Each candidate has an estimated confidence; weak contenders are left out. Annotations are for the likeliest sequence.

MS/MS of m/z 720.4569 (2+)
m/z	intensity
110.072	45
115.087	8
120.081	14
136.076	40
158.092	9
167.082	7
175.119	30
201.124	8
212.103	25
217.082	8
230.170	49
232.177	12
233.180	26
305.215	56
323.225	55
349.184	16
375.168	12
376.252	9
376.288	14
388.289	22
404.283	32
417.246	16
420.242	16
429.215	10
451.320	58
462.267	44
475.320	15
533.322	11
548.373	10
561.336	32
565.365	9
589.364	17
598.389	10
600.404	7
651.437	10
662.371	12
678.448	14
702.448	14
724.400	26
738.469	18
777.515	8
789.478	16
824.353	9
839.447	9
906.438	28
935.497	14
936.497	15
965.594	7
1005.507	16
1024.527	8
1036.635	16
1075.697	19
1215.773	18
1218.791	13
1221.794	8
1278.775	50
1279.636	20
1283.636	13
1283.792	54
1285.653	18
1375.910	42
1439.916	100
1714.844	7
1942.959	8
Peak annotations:
305.215,tag ion
376.288,a1
404.283,b1
451.320,y1
475.320,b2
589.364,b3
651.437,y3
702.448,b4
738.469,y4
789.478,b5
965.594,y6
1036.635,y7
1439.916,p
Candidates: {"[TMTpro]-VANLSLSK[TMTpro]": "99%"}
Chemical formula: C52[13C]14H116N12[15N]4O18 | Theoretical neutral mass: 1438.9005 Da | Precursor mass error: -0.8 ppm | Bonds covered: 6 of 7 | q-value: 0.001 | From protein: Inactive tyrosine-protein kinase 7 (PTK7, A0A9F5IKB3) | Location: 944-951 | Species: Python bivittatus | Measured neutral mass: 1438.899 Da

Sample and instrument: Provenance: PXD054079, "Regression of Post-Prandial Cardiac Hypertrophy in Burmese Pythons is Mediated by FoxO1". Sample organism: Python bivittatus. Recorded for this sample: material: heart ventricle tissue; mixed: pooled feeding timepoints (TMT multiplex). Peptides were generated by digestion with trypsin. The spectra were recorded on Q Exactive HF-X. The peak lists were processed by MaxQuant, which moves fragments of known charge to their 1+ m/z.